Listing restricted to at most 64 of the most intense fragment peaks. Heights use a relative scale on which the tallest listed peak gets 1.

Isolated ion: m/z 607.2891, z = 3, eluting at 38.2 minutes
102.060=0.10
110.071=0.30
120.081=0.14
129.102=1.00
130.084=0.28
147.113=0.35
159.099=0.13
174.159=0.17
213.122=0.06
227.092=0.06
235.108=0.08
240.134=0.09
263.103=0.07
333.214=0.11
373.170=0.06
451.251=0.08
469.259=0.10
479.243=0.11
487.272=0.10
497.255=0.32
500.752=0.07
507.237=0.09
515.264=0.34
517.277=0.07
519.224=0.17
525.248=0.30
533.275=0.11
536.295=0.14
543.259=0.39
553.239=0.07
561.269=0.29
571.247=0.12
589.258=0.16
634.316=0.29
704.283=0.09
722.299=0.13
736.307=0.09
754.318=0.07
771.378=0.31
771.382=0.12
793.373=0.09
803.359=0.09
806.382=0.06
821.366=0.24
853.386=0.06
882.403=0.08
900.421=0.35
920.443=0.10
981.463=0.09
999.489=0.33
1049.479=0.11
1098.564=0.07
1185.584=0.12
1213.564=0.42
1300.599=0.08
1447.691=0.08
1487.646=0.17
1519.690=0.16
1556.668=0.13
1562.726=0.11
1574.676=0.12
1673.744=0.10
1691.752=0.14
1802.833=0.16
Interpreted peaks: 129.102 y1-H2O, 900.421 y7, 147.113 y1, 999.489 y8, 771.378 y6, 525.248 b9 2+, 110.071 immonium H, 634.316 y5, 130.084 y1-NH3, 821.366 b7, 1487.646 b12, 1691.752 y14, 120.081 immonium F, 722.299 b6, 1556.668 b13-H2O, 1185.584 y10, 1574.676 b13, 1562.726 y13, 1049.479 b9, 333.214 y3, 920.443 b8, 1673.744 b14, 704.283 b6-H2O, 793.373 a7, 240.134 b2-H2O, 803.359 b7-H2O, 882.403 y7-H2O, 1447.691 y12, 235.108 DF-CO internal, 263.103 DF internal, 1098.564 y9, 373.170 b3
ID: KEDFDSVVEHWDSVK [99%]
Formula: C81H118N20O28; Matched intensity: 57%; Observed mass: 1818.845 Da; Order taken from the database: F4-D5, W11-D12

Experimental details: Proteolytic enzyme: trypsin.